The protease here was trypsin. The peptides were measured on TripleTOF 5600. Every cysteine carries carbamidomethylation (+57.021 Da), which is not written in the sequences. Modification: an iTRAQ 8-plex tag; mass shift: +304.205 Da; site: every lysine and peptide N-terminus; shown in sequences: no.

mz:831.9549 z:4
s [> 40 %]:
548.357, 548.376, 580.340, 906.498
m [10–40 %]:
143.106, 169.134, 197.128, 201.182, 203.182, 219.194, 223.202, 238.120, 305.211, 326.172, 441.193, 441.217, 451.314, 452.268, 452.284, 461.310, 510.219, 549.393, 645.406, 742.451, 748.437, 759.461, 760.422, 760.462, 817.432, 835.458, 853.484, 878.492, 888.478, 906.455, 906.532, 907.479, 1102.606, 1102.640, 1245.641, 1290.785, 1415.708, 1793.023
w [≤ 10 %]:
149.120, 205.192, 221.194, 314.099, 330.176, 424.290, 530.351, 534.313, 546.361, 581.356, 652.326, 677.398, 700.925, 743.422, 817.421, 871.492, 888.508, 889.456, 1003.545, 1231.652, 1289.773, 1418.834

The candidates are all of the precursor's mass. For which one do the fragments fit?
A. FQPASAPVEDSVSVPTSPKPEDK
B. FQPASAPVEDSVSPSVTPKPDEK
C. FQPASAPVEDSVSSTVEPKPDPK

Answer: C
Count the b and y ions that match: 12 for A, 12 for B and 17 for C.

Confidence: high
Peak annotations: {"451.314": "y1", "548.376": "y2", "760.462": "y4", "645.406": "y6 2+", "1418.834": "y7", "759.461": "y8 2+", "853.484": "y10 2+", "1793.023": "y11", "452.284": "b1", "580.340": "b2", "677.398": "b3", "748.437": "b4", "835.458": "b5", "906.498": "b6", "1003.545": "b7", "1102.606": "b8", "1231.652": "b9", "742.451": "y4-H2O", "743.422": "y4-NH3", "700.925": "y7-H2O 2+", "888.508": "y11-NH3 2+", "888.478": "b6-H2O", "889.456": "b6-NH3", "1415.708": "b11-H2O", "424.290": "a1", "169.134": "internal PV-CO", "197.128": "internal PV", "326.172": "internal PVE", "305.211": "intact tag"}